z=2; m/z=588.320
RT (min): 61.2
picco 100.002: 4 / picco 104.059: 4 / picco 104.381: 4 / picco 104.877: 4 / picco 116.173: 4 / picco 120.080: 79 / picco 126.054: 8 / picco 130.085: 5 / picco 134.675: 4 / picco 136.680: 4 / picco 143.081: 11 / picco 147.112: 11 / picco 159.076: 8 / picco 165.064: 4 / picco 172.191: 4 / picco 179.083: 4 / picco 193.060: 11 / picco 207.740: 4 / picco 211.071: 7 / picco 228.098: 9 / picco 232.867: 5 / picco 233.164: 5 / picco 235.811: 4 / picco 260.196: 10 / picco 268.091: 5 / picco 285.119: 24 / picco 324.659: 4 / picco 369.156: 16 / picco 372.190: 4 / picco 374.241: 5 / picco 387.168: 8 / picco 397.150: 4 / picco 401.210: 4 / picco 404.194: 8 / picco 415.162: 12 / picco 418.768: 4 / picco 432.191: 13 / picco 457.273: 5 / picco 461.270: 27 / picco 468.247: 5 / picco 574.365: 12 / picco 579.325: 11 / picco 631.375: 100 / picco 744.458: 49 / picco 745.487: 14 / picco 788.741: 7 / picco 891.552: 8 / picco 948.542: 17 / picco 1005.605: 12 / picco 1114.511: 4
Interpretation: [Acetyl]-QGGFLGLSNIK
Reliability: very strong
Lower-ranked matches: none
Formula: C53H86N14O16; Theoretical neutral mass: 1174.6346 Da; Backbone bonds with an ion: 8 of 10; Protein match: Mucin-1 (MUC1, P15941); Location: 1083-1093; Species: Homo sapiens; Neutral mass: 1174.625 Da; Order taken from the database: Q1-G2, G6-L7
Fragment assignments: 631.38 -> y(6), 120.08 -> imm(F), 744.46 -> y(7), 461.27 -> y(4), 285.12 -> b(3), 948.54 -> y(9), 432.19 -> b(4), 415.16 -> b(4)-NH3, 147.11 -> y(1), 579.33 -> parent-H2O++, 143.08 -> a(1), 260.20 -> y(2), 228.10 -> b(2), 404.19 -> a(4), 211.07 -> b(2)-NH3, 374.24 -> y(3), 130.09 -> y(1)-NH3, 268.09 -> b(3)-NH3, 372.19 -> GLSN internal

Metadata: Sample origin: Homo sapiens. The proteins underwent trypsin digestion. MS2 fragmentation method: HCD.